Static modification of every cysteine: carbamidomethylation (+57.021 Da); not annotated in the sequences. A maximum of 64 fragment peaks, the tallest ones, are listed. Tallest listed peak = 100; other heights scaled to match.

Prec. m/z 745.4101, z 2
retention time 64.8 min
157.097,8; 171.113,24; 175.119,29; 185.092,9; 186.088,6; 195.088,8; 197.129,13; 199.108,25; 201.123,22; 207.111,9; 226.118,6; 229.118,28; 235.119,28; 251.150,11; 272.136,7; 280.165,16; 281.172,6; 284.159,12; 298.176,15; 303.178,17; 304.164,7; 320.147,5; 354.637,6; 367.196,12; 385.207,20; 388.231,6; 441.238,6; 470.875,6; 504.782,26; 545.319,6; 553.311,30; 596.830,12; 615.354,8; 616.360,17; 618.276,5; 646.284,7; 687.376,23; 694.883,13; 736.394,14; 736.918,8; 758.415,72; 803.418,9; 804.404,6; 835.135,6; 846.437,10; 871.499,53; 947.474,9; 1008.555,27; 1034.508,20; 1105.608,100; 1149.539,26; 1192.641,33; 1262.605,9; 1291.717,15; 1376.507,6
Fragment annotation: 175.119 is y1 +R, 303.178 is y3 +GA, 687.376 is y7, 758.415 is y8 +A, 871.499 is y9 +L, 1008.555 is y10 +H, 504.782 is y10 2+, 1105.608 is y11 +P, 553.311 is y11 2+, 1192.641 is y12 +S, 596.830 is y12 2+, 1291.717 is y13 +V, 694.883 is y14 2+ +P, 199.108 is b2 +TP, 298.176 is b3 +V, 385.207 is b4 +S, 280.165 is b3-H2O, 367.196 is b4-H2O, 171.113 is a2, 736.394 is precursor-H2O 2+, 157.097 is int(SP-CO), 185.092 is int(SP), 197.129 is int(PV), 235.119 is int(PH), 251.150 is int(HL), 284.159 is int(PVS)
Best match: TPVSPHLAAALEGAR (confidence 0.99)
Modifications: none
Elemental formula: C65H108N20O20
Precursor mass error: +0.5 ppm
Explained intensity: 70%
Source protein: ATP-dependent dethiobiotin synthetase BioD (bioD, Q1LS74)
Protein's organism: Cupriavidus metallidurans
Measured neutral mass: 1488.806 Da
Order taken from the database: A9-E12, G13-A14

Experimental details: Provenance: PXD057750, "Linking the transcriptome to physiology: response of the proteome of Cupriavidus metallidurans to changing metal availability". Species of origin: Cupriavidus metallidurans CH34. Protease: trypsin. Which instrument and fragmentation? Orbitrap Exploris 480 and HCD.